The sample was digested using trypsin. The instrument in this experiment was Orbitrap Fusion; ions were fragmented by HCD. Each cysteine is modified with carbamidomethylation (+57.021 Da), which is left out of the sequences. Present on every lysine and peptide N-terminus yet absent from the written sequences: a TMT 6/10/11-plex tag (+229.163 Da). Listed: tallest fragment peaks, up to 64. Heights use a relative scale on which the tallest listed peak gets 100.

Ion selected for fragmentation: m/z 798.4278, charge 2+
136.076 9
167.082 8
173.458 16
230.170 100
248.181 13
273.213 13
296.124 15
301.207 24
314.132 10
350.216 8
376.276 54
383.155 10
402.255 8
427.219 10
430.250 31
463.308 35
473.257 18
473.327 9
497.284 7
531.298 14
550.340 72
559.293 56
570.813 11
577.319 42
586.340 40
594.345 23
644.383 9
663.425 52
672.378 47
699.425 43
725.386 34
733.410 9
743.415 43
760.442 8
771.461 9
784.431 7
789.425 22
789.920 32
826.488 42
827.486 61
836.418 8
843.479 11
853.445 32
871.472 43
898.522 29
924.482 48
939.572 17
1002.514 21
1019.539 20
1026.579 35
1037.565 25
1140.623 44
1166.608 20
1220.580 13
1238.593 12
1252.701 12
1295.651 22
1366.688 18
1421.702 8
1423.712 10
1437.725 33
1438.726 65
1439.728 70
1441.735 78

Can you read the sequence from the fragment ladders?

For precursor m/z 798.4278 and charge 2+: neutral mass 1594.841 Da.

y ladder (C-terminus first), start = water + proton (19.018):
y1 376.276: +357.258 = K(+229.16)
y(n) 594.345: +218.069 = a gap that could be A + M(+15.99), or M + S
y(n) 725.386: +131.041 = M
y(n) 853.445: +128.059 = Q
y(n) 924.482: +71.037 = A
y(n) 1037.565: +113.083 = L/I
y(n) 1166.608: +129.043 = E
y(n) 1295.651: +129.043 = E
From the last y ion to the whole peptide (MH+): 300.20 = A with the terminal +229.16

For the b series, read from the N-terminus and start from a proton (1.007):
b1 301.207: +300.200 = A with the terminal +229.16
b2 430.250: +129.043 = E
b3 559.293: +129.043 = E
b4 672.378: +113.085 = L/I
b5 743.415: +71.037 = A
b6 871.472: +128.057 = Q
b7 1002.514: +131.042 = M
b(n) 1220.580: +218.066 = a gap that could be A + M(+15.99), or M + S
MH+ minus water minus the last b ion: 357.26 = K(+229.16)

So far the sequence reads AEELAQM[218.066]K, with masses in place of the unread parts. Mass does not tell L from I, so L stands for either.

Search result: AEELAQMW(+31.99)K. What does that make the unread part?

- W(+31.99): calculated 218.069, observed 218.066
Peptide mass: 1594.843 Da (calculated).

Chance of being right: 0.90
Marked peaks:
- 230.170: intact tag
- 273.213: a1
- 301.207: b1
- 376.276: y1
- 402.255: a2
- 430.250: b2
- 531.298: a3
- 559.293: b3
- 577.319: y2-NH3
- 594.345: y2
- 644.383: a4
- 672.378: b4
- 725.386: y3
- 743.415: b5
- 789.425: precursor-H2O^2
- 789.920: precursor-NH3^2
- 836.418: y4-NH3
- 843.479: a6
- 853.445: y4
- 871.472: b6
- 924.482: y5
- 1002.514: b7
- 1037.565: y6
- 1166.608: y7
- 1220.580: b8
- 1295.651: y8